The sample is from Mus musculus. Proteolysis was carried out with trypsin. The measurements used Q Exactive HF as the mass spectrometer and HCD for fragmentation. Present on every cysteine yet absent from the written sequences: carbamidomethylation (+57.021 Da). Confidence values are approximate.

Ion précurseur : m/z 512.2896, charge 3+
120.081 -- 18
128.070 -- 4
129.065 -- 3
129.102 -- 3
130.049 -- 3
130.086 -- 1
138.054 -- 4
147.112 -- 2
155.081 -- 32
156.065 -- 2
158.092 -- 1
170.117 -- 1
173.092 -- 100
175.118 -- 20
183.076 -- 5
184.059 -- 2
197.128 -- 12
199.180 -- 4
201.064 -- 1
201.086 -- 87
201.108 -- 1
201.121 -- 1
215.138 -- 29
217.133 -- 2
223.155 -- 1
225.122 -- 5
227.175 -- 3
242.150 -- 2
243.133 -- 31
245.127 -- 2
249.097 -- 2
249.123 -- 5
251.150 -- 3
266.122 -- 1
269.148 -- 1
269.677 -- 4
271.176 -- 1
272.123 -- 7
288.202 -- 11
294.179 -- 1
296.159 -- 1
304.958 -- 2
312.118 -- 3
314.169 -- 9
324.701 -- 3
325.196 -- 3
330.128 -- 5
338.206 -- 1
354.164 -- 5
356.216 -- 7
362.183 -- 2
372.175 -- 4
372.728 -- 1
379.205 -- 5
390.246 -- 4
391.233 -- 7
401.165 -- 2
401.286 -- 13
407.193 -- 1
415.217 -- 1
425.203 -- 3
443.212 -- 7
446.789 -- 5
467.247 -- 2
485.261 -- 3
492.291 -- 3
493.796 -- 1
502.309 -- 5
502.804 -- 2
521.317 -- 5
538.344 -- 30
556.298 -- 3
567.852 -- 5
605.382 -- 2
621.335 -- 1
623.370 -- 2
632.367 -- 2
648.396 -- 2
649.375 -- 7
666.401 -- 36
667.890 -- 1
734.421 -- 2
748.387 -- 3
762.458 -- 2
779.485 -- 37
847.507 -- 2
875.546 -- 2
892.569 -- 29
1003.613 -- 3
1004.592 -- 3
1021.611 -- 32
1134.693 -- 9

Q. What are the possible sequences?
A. {"AEAEIELLQHLLR": "99%"}

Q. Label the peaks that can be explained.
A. {"158.092": "y1-17", "173.092": "a2", "175.118": "y1", "183.076": "b2-18", "199.180": "LL-28 internal", "201.086": "b2", "215.138": "EI-28 internal", "223.155": "HL-28 internal", "225.122": "EI-18 internal", "227.175": "LL internal", "242.150": "LQ internal", "243.133": "EI internal", "251.150": "HL internal", "266.122": "QH internal", "269.677": "y4^2", "271.176": "y2-17", "272.123": "b3", "288.202": "y2", "296.159": "AEI-18 internal", "312.118": "EAE-18 internal", "314.169": "AEI internal", "330.128": "EAE internal", "338.206": "IEL-18 internal", "354.164": "EIE-18 internal", "356.216": "IEL internal", "372.175": "EIE internal", "379.205": "LQH internal", "390.246": "y6^2", "401.165": "b4", "401.286": "y3", "443.212": "EAEI internal", "446.789": "y7^2", "485.261": "EIEL internal", "492.291": "LLQH internal", "502.309": "y8-18^2", "521.317": "y4-17", "538.344": "y4", "567.852": "y9^2", "623.370": "y10-18^2", "632.367": "y10^2", "649.375": "y5-17", "666.401": "y5", "667.890": "y11^2", "762.458": "y6-17", "779.485": "y6", "875.546": "y7-17", "892.569": "y7", "1004.592": "y8-17", "1021.611": "y8", "1134.693": "y9"}